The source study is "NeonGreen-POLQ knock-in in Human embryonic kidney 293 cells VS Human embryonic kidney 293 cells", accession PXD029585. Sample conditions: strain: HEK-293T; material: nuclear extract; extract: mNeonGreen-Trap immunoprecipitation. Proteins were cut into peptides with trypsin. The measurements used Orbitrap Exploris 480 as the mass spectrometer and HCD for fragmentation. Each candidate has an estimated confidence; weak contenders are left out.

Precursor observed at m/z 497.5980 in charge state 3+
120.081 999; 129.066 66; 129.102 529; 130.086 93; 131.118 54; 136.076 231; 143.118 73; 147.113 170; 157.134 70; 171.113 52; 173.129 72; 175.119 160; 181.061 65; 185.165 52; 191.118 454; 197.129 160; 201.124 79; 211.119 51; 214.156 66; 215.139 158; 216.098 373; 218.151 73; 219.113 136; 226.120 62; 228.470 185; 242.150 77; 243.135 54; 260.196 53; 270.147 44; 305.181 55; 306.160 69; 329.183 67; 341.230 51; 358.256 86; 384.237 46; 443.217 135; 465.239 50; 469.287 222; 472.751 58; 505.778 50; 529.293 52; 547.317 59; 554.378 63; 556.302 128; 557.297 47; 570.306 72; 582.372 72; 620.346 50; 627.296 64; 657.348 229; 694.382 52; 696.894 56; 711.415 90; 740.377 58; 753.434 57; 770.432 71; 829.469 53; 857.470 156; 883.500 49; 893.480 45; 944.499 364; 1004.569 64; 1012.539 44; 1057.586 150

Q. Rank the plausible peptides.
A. AFSQISSLTLHMR [99%]

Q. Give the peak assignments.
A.
175.119 → y1
306.160 → y2
443.217 → y3
556.302 → y4
657.348 → y5
329.183 → y5(2+)
770.432 → y6
857.470 → y7
944.499 → y8
472.751 → y8(2+)
1057.586 → y9
529.293 → y9(2+)
219.113 → b2
270.147 → y4-17(2+)
191.118 → a2
173.129 → internal IS-28
197.129 → internal LT-18
201.124 → internal IS
214.156 → internal QI-28
215.139 → internal LT
216.098 → internal SQ
242.150 → internal QI
120.081 → immonium F